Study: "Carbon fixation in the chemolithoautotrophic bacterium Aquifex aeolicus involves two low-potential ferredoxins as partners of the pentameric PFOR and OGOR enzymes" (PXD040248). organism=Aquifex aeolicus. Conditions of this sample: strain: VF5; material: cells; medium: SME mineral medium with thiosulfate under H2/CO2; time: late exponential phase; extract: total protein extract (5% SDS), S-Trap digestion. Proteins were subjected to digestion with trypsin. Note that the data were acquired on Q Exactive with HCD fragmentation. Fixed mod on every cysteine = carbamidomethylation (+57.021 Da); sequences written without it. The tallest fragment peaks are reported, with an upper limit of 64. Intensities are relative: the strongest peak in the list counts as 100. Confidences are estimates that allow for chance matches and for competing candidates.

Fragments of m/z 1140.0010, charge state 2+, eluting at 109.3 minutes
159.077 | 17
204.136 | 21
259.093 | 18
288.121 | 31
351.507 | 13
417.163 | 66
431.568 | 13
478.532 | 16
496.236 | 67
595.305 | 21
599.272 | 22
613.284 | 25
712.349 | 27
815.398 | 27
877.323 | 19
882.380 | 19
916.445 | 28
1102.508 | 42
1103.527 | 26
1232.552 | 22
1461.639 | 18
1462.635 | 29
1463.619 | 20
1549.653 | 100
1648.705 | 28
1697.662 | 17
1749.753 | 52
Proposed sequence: TGEEITVSCAEGETGYVYEGK, 0.99
Mods: only the fixed ones | Mass error: -3.2 ppm | Matched intensity: 75% | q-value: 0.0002 | From protein: Phosphoenolpyruvate synthase (ppsA, O67899) | Position in protein: 458-478 | Taxon: Aquifex aeolicus | Measured neutral mass: 2277.987 Da
Explained peaks: 159.077 -> b2 | 204.136 -> y2 | 259.093 -> int(EE) | 288.121 -> b3 | 417.163 -> b4 | 496.236 -> y4 | 595.305 -> y5 | 613.284 -> b6-H2O | 712.349 -> b7-H2O | 815.398 -> y7 | 916.445 -> y8 | 1102.508 -> y10 | 1462.635 -> y13 | 1549.653 -> y14 | 1648.705 -> y15 | 1749.753 -> y16